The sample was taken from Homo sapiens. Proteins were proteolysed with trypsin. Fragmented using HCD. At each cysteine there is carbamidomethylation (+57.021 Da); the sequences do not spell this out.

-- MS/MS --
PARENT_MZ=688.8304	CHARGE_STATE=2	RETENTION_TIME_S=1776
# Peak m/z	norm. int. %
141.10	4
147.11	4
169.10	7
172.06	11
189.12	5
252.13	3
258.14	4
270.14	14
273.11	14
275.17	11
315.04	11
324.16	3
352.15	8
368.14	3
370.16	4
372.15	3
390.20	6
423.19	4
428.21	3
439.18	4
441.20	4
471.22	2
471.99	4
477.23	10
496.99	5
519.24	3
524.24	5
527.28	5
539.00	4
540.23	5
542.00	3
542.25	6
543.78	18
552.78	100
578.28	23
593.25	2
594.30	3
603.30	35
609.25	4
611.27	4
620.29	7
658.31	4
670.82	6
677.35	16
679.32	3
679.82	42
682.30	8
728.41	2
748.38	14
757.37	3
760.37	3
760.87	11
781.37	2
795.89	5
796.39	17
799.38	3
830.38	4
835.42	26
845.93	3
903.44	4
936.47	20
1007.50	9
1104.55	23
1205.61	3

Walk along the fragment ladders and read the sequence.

A neutral mass of 1375.646 Da follows from the precursor at m/z 688.8304 with charge 2+.

y ions: C-terminus first, starting mass water plus a proton (19.018):
y1 147.11: +128.09 = K
y2 275.17: +128.06 = Q
y3 390.20: +115.03 = D
y4 477.23: +87.03 = S
y5 578.28: +101.05 = T
y6 677.35: +99.07 = V
y7 748.38: +71.03 = A
y8 835.42: +87.04 = S
y9 936.47: +101.05 = T
y10 1007.50: +71.03 = A
y11 1104.55: +97.05 = P
y12 1205.61: +101.06 = T
How far from the last y ion to MH+? 171.04 = a gap (residues unknown)

b ladder as read from the N-terminus, with a proton (1.007) as the base:
b 172.06: +171.05 = a gap that may be G + N (this step gives no order)
b 273.11: +101.05 = T
b 370.16: +97.05 = P
b 441.20: +71.04 = A
b 542.25: +101.05 = T
b 799.38: +257.13 = a gap that may be A + W, or E + K, or R + T (this step gives no order)

Result: [171.05]TPATSAVTSDQK, incomplete where a mass is shown.

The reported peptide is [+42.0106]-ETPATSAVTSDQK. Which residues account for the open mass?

The gap of 171.05 is [+42.0106]-E, calculated 171.053.
The peptide's calculated mass is 1375.647 Da.

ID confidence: 0.99
Fragment annotation: 141.10 int PA-CO, 147.11 y1, 169.10 int PA, 172.06 b1, 252.13 int TPA-H2O, 258.14 y2-NH3, 270.14 int TPA, 273.11 b2, 275.17 y2, 352.15 b3-H2O, 370.16 b3, 390.20 y3, 423.19 b4-H2O, 428.21 int PATSA, 441.20 b4, 477.23 y4, 524.24 b5-H2O, 527.28 int PATSAV, 542.25 b5, 543.78 y11-H2O^2, 552.78 y11^2, 578.28 y5, 594.30 y12-H2O^2, 603.30 y12^2, 611.27 b6-H2O, 677.35 y6, 679.82 precursor-H2O^2, 682.30 b7-H2O, 748.38 y7, 781.37 b8-H2O, 799.38 b8, 835.42 y8, 936.47 y9, 1007.50 y10, 1104.55 y11, 1205.61 y12